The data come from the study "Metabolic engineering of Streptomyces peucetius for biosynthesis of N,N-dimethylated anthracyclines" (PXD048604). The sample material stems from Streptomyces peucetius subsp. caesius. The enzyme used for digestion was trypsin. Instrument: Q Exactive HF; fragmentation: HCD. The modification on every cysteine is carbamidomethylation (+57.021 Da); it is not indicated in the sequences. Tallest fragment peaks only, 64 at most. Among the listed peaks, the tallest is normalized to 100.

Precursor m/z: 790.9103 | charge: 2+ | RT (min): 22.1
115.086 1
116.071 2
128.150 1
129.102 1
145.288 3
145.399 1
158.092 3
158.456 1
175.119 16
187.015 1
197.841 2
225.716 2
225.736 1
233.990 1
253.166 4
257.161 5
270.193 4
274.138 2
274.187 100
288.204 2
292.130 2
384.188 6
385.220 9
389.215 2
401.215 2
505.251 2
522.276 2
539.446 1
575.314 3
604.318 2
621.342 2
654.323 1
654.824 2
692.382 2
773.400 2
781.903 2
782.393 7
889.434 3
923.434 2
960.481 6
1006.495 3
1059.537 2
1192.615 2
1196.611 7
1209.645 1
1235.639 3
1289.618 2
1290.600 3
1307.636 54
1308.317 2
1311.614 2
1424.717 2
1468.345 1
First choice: LRDHVAGQESVDVR
Estimated confidence: 99%
Formula: C65H109N23O23
Precursor mass error: -0.4 ppm
Explained intensity: 85%
Bonds covered: 9 of 13
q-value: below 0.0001
Observed mass: 1579.806 Da
Residues whose order the peaks leave open: L1-R2, G7-E9, S10-V11
Assignments: y1+ (175.119), y2+ (274.187), y3+ (389.215), y5+ (575.314), y8+ (889.434), y9+ (960.481), y10+ (1059.537), y11+ (1196.611), y12+ (1311.614), b2+ (270.193), b3+ (385.220), b4+ (522.276), b5+ (621.342), b6+ (692.382), b9+ (1006.495), b11+ (1192.615), b12+ (1307.636), b12++ (654.323), y1-NH3+ (158.092), y2-NH3+ (257.161), b2-NH3+ (253.166), b4-NH3+ (505.251), b5-NH3+ (604.318), b12-H2O+ (1289.618), b12-NH3+ (1290.600), prec-H2O++ (781.903), prec-NH3++ (782.393), b12++ isotope (654.824)